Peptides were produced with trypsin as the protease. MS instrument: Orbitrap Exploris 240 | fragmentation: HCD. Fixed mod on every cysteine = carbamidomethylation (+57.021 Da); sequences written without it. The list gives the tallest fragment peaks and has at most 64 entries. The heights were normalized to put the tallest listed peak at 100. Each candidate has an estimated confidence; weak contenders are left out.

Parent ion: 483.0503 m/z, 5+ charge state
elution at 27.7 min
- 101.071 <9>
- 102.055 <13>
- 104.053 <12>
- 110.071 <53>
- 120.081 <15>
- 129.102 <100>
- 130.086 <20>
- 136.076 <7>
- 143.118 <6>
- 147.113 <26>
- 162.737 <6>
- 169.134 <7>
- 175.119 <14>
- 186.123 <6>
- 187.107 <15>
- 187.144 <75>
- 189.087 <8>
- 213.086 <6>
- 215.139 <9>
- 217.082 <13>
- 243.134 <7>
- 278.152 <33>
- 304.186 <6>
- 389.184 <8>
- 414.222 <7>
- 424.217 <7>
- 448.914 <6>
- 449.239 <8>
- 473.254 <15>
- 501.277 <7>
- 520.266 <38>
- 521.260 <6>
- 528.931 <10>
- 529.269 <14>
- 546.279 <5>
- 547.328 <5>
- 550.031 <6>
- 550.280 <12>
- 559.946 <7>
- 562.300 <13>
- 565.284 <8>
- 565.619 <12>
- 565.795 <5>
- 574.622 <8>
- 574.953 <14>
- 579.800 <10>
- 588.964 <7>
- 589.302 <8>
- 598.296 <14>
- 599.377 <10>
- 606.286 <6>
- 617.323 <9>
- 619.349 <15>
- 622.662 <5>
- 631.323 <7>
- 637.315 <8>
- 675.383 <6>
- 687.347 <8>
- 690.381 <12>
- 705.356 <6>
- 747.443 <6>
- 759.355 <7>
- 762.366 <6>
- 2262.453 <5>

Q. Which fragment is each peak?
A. y1 at 147.113 | y2 at 278.152 | y5 at 619.349 | y6 at 690.381 | y7^2 at 414.222 | y9^2 at 520.266 | b2 at 215.139 | b10^2 at 579.800 | b11^2 at 637.315 | b14^3 at 528.931 | b15^3 at 574.622 | b16^3 at 598.296 | b17^3 at 631.323 | y1-H2O at 129.102 | y1-NH3 at 130.086 | y3-H2O at 389.184 | a2 at 187.144 | GK internal at 186.123 | TD-CO internal at 189.087 | PD internal at 213.086 | TD internal at 217.082 | LE internal at 243.134 | KRTD internal at 501.277 | immonium E at 102.055 | immonium M at 104.053 | immonium H at 110.071 | b14^3 isotope at 529.269 | b15^3 isotope at 574.953

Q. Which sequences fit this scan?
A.
- TIKRTDEEGKDVPDHAVLEMK | 0.99

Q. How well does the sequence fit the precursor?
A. We calculate m/z 483.0505, so the error is -0.5 ppm.

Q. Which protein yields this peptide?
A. Heterogeneous nuclear ribonucleoprotein U-like protein 1 (HNRNPUL1, Q9BUJ2), residues 542 to 562.